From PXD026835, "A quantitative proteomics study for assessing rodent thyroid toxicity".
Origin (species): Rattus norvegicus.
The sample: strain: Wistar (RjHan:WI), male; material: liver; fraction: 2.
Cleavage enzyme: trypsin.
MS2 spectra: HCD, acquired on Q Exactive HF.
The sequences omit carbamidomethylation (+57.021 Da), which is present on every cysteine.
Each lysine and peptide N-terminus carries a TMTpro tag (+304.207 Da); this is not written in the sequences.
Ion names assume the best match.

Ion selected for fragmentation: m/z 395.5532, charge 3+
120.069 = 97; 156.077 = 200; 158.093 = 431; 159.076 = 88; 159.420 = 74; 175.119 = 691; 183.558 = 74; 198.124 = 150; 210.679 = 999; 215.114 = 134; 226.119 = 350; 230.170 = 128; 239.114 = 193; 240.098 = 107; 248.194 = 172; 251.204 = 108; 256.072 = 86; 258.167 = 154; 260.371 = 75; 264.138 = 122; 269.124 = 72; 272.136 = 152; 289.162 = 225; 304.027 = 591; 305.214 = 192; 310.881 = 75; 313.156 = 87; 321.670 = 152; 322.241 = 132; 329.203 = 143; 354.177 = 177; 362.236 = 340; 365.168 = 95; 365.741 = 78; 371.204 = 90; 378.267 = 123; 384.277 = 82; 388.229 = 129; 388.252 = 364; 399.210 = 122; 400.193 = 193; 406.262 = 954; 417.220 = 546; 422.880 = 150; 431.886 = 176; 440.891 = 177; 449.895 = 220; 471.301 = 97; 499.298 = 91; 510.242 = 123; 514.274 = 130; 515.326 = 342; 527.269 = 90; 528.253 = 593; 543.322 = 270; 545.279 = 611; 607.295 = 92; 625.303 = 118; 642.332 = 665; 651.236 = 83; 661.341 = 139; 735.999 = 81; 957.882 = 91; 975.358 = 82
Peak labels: y(1) (175.119); y(3) (289.162); y(4) (417.220); y(5) (545.279); y(6) (642.332); y(6)^2+ (321.670); b(1) (406.262); b(2) (543.322); y(1)-17 (158.093); y(2)-17 (215.114); y(3)-17 (272.136); y(4)-18 (399.210); y(4)-17 (400.193); y(5)-17 (528.253); y(6)-17 (625.303); y(6)-17^2+ (313.156); a(1) (378.267); a(2) (515.326); internal PQ-28 (198.124); internal PQ (226.119); internal PQQ (354.177); whole tag (305.214)
Possible sequences:
- THPQQGGR (99%)
PTMs: only the fixed ones | Molecular formula: C43[13C]7H82N16[15N]2O15 | Calculated monoisotopic mass: 1183.6383 Da | Explained intensity: 52% | Bond coverage: 6 of 7 | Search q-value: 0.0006